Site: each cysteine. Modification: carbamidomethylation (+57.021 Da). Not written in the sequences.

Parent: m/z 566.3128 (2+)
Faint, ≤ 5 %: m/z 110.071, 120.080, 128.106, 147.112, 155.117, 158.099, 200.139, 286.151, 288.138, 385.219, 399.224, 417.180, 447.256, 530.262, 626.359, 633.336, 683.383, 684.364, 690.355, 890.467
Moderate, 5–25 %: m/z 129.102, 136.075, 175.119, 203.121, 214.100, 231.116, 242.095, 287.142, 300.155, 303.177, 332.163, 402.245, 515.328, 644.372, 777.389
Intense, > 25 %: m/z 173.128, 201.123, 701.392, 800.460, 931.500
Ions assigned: 175.119 y1 +R; 303.177 y3 +GA; 402.245 y4 +V; 515.328 y5 +L; 644.372 y6 +E; 701.392 y7 +G; 800.460 y8 +V; 931.500 y9 +M; 201.123 b2 +TV; 332.163 b3 +M; 286.151 y3-17; 385.219 y4-17; 626.359 y6-18; 683.383 y7-18; 684.364 y7-17; 173.128 a2; 203.121 VM-28 internal; 231.116 VM internal; 288.138 MVG internal; 300.155 GEL internal; 399.224 VGEL internal; 417.180 MVGE internal
ID: TVMVGELVGAR (prob. 0.99)
Mass error: -0.6 ppm | Intensity explained: 86% | Organism: Homo sapiens | Precursor neutral mass: 1130.611 Da | Order not fixed by the main ion series: T1-V2, G9-A10

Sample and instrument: Source organism: Homo sapiens. The sample: clinical group: histologically normal; time: adult; material: B cells; extract: basic reversed-phase peptide fractionation; method: basic reversed-phase fractionation, LTQ Orbitrap Elite; fraction: 14. Spectra were acquired by HCD fragmentation.